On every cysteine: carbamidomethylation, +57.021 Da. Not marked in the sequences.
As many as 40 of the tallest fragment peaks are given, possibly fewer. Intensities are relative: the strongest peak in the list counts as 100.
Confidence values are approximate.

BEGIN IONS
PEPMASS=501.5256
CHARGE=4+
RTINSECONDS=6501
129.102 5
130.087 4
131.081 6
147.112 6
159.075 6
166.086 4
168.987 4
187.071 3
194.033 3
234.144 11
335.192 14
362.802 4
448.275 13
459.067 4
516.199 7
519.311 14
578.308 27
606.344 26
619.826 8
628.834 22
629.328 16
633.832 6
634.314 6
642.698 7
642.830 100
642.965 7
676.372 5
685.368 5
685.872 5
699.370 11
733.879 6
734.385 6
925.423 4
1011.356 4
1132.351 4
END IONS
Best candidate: ERDDILRSLGEISALTSK [99%]
PTMs: none | Molecular formula: C84H147N25O31 | Error: +1.9 ppm | Share of listed intensity explained: 71% | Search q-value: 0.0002 | Organism: Homo sapiens | Neutral mass: 2002.073 Da | Residues the ladder does not order: E1-D4, I5-G10
Fragment assignments: 129.102 -> y1-H2O+ | 130.087 -> y1-NH3+ | 131.081 -> SA-CO internal | 147.112 -> y1+ | 159.075 -> SA internal | 187.071 -> GE internal | 234.144 -> y2+ | 335.192 -> y3+ | 448.275 -> y4+ | 516.199 -> b4+ | 519.311 -> y5+ | 578.308 -> b10++ | 606.344 -> y6+ | 634.314 -> b11-NH3++ | 642.830 -> b11++ | 699.370 -> b12++ | 733.879 -> b13-H2O++ | 734.385 -> b13-H2O++ iso1

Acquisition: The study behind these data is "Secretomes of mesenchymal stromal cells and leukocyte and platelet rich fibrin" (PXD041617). Organism of origin: Homo sapiens. Experimental condition: material: L-PRF conditioned medium; extract: conditioned medium, 3 kDa ultrafiltration. Digestion of the proteins employed trypsin. MS2 spectra: HCD, acquired on LTQ Orbitrap Elite.